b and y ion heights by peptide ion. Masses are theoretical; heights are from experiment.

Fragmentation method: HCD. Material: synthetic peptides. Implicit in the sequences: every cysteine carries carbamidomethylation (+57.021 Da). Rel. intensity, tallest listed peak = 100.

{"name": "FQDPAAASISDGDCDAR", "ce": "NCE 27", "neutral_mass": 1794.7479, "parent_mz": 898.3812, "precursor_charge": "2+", "productMz": [175.119,246.156,276.134,361.183,391.161,488.214,521.214,559.251,630.288,636.241,693.262,701.325,703.304,760.818,788.357,808.289,824.847,895.321,901.441,988.473,1008.405,1095.437,1103.500,1166.474,1237.511,1308.548,1405.601,1520.628], "abundance": [7,27,46,2,59,4,14,14,35,2,37,40,90,12,11,16,3,93,9,2,34,100,2,83,41,12,89,44], "annotation": ["y1","y2","b2","y3","b3","b4","y4","b5","b6","y5","y6","b7","y14++","y15++","b8","y7","y16++","y8","b9","b10","y9","y10","b11","y11","y12","y13","y14","y15"]}

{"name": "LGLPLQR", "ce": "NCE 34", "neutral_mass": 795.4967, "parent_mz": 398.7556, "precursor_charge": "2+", "productMz": [171.113,175.119,257.161,303.178,416.262,513.314,626.398,683.420], "abundance": [17,29,30,7,16,100,6,29], "annotation": ["b2","y1","y4++","y2","y3","y4","y5","y6"]}

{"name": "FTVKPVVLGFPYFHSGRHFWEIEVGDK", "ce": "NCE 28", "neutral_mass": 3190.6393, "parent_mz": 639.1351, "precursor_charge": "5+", "productMz": [147.113,249.123,262.140,319.161,336.708,348.192,386.242,418.230,442.784,471.295,476.287,488.243,547.272,561.777,566.278,615.301,660.356,669.655,672.408,702.006,708.357,736.868,751.029,770.036,771.476,780.384,789.399,807.731,840.753,848.913,884.560,906.127,922.447,941.582,975.478,1003.979,1052.505,1088.650,1122.547,1154.550,1211.092,1260.627], "abundance": [4,9,1,3,3,1,6,5,1,3,2,1,2,1,2,3,2,4,34,100,1,4,21,73,43,8,2,40,5,9,1,7,7,6,2,4,14,1,1,3,1,1], "annotation": ["y1","b2","y2","y3","b6++","b3","b7++","y4","b8++","b9++","b4","y8++","y5","y9++","y14+++","y15+++","y6","y16+++","b6","y17+++","y11++","y12++","y18+++","y19+++","b7","y13++","y7","y20+++","y21+++","y14++","b8","y23+++","y15++","b9","y8","y16++","y17++","b10","y9","y19++","y20++","y21++"]}

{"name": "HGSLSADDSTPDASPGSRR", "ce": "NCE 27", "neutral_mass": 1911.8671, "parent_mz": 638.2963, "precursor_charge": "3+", "productMz": [175.119,195.088,282.120,286.667,330.183,365.701,395.204,471.741,482.236,565.781,572.326,623.295,659.358,668.300,680.808,716.327,730.395,759.843,783.327,816.385,845.422,859.901,869.885,888.411,971.406,1183.486], "abundance": [5,40,10,3,3,65,8,12,3,52,4,42,4,13,8,13,4,32,19,21,4,57,4,100,8,16], "annotation": ["y1","b2","b3","y5++","y6++","y7++","b4","y9++","b5","y11++","y5","y12++","y6","b7","y13++","y14++","y7","y15++","b8","y16++","y8","y17++","b18++","y18++","b10","b12"]}

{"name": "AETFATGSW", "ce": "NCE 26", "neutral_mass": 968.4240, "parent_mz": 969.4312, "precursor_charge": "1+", "productMz": [201.087,205.097,292.129,302.135,349.151,449.203,450.198,520.240,521.235,621.288,668.304,678.309,765.341,769.352], "abundance": [17,20,40,55,21,44,100,84,91,73,37,46,72,27], "annotation": ["b2","y1","y2","b3","y3","b4","y4","b5","y5","b6","y6","b7","b8","y7"]}

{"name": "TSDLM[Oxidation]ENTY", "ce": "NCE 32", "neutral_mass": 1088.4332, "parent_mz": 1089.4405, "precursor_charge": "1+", "productMz": [182.081,189.087,283.129,304.114,397.172,417.198,526.214,564.233,673.250,693.276,807.319,908.367], "abundance": [3,6,9,100,3,56,3,42,8,27,9,6], "annotation": ["y1","b2","y2","b3","y3","b4","y4","b5","y5","b6","b7","b8"]}

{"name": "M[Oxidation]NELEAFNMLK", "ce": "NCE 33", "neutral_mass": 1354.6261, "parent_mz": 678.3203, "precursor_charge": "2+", "productMz": [147.113,260.197,262.086,391.128,391.237,504.212,505.280,633.255,652.349,704.292,723.386,851.360,852.428,965.512,1094.555,1096.444,1208.598], "abundance": [33,29,100,85,20,12,30,4,31,4,61,2,79,65,29,2,11], "annotation": ["y1","y2","b2","b3","y3","b4","y4","b5","y5","b6","y6","b7","y7","y8","y9","b9","y10"]}

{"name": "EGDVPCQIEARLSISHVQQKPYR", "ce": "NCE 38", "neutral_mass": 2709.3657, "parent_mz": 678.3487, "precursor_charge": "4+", "productMz": [175.119,187.071,302.098,435.235,459.761,528.291,563.330,571.807,628.349,642.362,685.048,691.389,738.392,770.743,819.447,841.976,906.497,918.516,963.039,1027.069,1055.574,1107.084,1142.607,1155.610], "abundance": [53,9,68,53,21,18,12,10,13,8,16,41,33,100,73,27,17,44,30,39,15,44,9,10], "annotation": ["y1","b2","b3","y3","y7++","y8++","y4","y9++","y10++","y16+++","y17+++","y5","y18+++","y19+++","y6","y14++","y15++","y7","y16++","y17++","y8","y18++","y9","y19++"]}

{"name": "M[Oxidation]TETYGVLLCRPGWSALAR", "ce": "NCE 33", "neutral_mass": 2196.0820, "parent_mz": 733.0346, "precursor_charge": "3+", "productMz": [175.119,246.156,249.090,378.133,479.181,507.286,587.301,643.843,700.385,749.919,778.430,857.463,859.962,910.485,975.007,1025.531], "abundance": [49,7,61,13,5,5,16,23,56,19,100,32,60,70,46,12], "annotation": ["y1","y2","b2","b3","b4","y9++","y10++","y11++","y12++","y13++","y14++","y8","y15++","y16++","y17++","y18++"]}

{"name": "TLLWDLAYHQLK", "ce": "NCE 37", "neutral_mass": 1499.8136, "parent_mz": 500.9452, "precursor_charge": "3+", "productMz": [147.113,215.139,260.197,344.692,380.211,388.255,494.267,525.314,587.306,688.378,759.415,872.499,987.526,1173.605], "abundance": [24,100,11,4,5,28,13,61,5,42,66,49,70,14], "annotation": ["y1","b2","y2","y5++","y6++","y3","y8++","y4","y9++","y5","y6","y7","y8","y9"]}